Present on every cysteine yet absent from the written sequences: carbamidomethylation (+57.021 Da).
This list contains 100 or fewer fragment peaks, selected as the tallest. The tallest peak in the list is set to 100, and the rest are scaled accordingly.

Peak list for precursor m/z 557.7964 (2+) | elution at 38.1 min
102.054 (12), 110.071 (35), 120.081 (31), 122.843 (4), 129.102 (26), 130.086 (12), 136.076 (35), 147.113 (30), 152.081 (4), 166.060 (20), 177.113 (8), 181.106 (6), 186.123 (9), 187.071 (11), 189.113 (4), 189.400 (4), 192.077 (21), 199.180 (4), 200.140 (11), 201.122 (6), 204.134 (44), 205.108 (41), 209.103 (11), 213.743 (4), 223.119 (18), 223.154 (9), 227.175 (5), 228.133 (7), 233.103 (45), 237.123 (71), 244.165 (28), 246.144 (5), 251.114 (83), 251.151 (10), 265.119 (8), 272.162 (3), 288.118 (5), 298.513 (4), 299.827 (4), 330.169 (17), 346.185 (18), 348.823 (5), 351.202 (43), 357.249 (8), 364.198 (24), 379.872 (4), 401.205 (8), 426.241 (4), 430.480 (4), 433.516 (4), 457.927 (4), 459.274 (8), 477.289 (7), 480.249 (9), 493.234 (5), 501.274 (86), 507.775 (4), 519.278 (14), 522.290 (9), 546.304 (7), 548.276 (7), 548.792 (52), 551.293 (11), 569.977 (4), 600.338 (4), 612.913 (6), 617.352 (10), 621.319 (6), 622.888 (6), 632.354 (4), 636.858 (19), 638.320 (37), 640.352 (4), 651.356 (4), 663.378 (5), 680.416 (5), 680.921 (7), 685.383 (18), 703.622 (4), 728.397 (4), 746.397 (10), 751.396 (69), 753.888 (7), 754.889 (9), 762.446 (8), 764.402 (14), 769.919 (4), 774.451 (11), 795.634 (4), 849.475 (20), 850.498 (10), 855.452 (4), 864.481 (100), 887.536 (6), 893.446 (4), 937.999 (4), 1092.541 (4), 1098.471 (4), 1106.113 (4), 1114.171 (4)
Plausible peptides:
#1 [+42.0106]-AHLLSAEFGK: 99%
PTMs: acetylation on the N-terminus | Elemental formula: C51H79N13O15 | Monoisotopic mass: 1113.5819 Da | Bonds covered: 8 of 9 | Species: Homo sapiens | Observed mass: 1113.578 Da | Stretches of unproven order: S5-A6
Annotated peaks: 864.481 is y8+, 501.274 is y9++, 251.114 is b2+, 751.396 is y7+, 548.792 is p-H2O++, 233.103 is b2-H2O+, 204.134 is y2+, 351.202 is y3+, 638.320 is y6+, 110.071 is immonium H, 120.081 is immonium F, 147.113 is y1+, 129.102 is y1-H2O+, 364.198 is b3+, 223.119 is a2+, 346.185 is b3-H2O+, 102.054 is immonium E, 130.086 is y1-NH3+, 251.151 is int(HL), 480.249 is y4+, 186.123 is y2-H2O+, 223.154 is int(HL-CO), 459.274 is b4-H2O+, 401.205 is int(LSAE), 546.304 is b5-H2O+, 201.122 is int(LS), 227.175 is int(LL), 288.118 is int(SAE), 199.180 is int(LL-CO), 893.446 is b8-H2O+, 272.162 is int(LSA)

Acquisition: The sample derives from Homo sapiens. Cleavage enzyme: trypsin. Precursor fragmentation: HCD.